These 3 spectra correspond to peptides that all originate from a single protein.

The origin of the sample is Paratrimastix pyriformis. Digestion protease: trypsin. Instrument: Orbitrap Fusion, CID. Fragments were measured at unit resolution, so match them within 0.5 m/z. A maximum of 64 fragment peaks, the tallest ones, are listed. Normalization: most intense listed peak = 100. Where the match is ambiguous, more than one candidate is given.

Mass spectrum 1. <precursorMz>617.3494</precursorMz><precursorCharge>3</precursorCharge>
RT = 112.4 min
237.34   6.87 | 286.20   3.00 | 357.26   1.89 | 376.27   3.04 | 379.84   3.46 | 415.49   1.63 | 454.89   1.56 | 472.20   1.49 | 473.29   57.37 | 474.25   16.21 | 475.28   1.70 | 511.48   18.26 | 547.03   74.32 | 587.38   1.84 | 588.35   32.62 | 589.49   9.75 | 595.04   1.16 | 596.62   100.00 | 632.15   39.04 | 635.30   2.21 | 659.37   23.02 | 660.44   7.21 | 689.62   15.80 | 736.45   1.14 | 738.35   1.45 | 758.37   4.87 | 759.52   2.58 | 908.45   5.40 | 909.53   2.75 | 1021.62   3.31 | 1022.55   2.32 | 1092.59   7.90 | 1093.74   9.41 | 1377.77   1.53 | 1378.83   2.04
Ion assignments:
mz,ion
237.34,y2^2+
376.27,y1
379.84,y5^2+
473.29,y2
474.25,y2 13C
511.48,b7^2+
547.03,b8^2+
588.35,y3
589.49,y3 13C
596.62,b9^2+
632.15,b10^2+
635.30,b3
659.37,y4
660.44,y4 13C
689.62,b11^2+
736.45,b4
758.37,y5
759.52,y5 13C
908.45,b6
909.53,b6 13C
1021.62,b7
1022.55,b7 13C
1092.59,b8
1377.77,b11
Potential peptides:
  (tmt)-YELTGDLAVADPK(tmt), 0.99

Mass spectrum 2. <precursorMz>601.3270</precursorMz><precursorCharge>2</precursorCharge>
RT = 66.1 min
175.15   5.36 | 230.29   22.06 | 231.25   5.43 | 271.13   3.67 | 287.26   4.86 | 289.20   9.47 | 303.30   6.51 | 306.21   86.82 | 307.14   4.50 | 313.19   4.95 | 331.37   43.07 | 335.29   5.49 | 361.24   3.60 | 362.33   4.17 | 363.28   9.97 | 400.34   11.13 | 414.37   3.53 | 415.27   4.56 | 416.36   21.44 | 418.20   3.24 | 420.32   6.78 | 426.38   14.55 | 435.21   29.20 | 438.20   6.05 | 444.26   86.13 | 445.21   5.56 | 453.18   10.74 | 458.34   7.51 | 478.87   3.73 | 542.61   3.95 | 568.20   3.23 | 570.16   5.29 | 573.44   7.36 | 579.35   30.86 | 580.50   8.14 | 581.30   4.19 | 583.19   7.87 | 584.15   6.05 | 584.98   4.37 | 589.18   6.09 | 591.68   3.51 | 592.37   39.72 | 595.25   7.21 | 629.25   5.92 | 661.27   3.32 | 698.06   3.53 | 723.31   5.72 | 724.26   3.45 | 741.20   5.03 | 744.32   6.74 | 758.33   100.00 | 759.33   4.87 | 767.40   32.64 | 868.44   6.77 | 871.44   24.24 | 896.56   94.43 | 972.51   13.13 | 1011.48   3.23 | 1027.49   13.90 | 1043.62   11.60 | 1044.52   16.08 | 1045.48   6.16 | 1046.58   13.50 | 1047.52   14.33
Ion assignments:
mz,ion
175.15,y1
289.20,y2-17
303.30,a1
306.21,y2
331.37,y5^2+ or b1
416.36,a2
418.20,y3-17
426.38,b2-18
435.21,y3
444.26,b2
445.21,b2 13C
592.37,precursor-18^2+
661.27,y5
758.33,y6
759.33,y6 13C
767.40,b5
871.44,y7
896.56,b6
1027.49,b7
Potential peptides:
  (tmt)-TIPPEEMR, 0.99

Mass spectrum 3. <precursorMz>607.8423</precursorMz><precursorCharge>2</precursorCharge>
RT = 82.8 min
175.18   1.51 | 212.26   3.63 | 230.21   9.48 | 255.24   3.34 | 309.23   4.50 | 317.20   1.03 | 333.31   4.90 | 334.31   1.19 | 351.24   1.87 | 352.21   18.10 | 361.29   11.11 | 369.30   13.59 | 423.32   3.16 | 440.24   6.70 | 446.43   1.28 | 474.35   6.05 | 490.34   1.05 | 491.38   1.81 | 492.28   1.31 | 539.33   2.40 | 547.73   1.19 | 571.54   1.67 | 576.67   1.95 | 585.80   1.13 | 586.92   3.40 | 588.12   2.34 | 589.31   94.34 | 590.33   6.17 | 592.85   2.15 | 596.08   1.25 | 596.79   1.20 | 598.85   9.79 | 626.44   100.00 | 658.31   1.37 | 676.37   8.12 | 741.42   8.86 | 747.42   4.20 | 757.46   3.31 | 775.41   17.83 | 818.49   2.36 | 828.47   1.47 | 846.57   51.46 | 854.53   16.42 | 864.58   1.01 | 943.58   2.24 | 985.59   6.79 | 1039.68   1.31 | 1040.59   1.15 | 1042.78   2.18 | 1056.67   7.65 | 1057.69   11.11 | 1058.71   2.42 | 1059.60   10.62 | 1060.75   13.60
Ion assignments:
mz,ion
175.18,y1
255.24,y2-17
333.31,a1
352.21,y3-17
361.29,b1
369.30,y3
423.32,y4-17
440.24,y4
474.35,b2
539.33,y5
589.31,b3
590.33,b3 13C
598.85,precursor-18^2+
626.44,y6
676.37,b4
741.42,y7
747.42,a5
757.46,b5-18
775.41,b5
818.49,a6
828.47,b6-18
846.57,b6
854.53,y8
943.58,b7
Potential peptides:
  (tmt)-MLDSVAPPR, 0.99

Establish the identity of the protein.
Nucleolar protein 58 (PAPYR_4660, A0ABQ8URK7).

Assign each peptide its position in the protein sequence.
YELTGDLAVADPK (78-90), TIPPEEMR (123-130), MLDSVAPPR (391-399).

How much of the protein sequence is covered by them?
The peptides cover 30 of the 445 residues, i.e. 7%.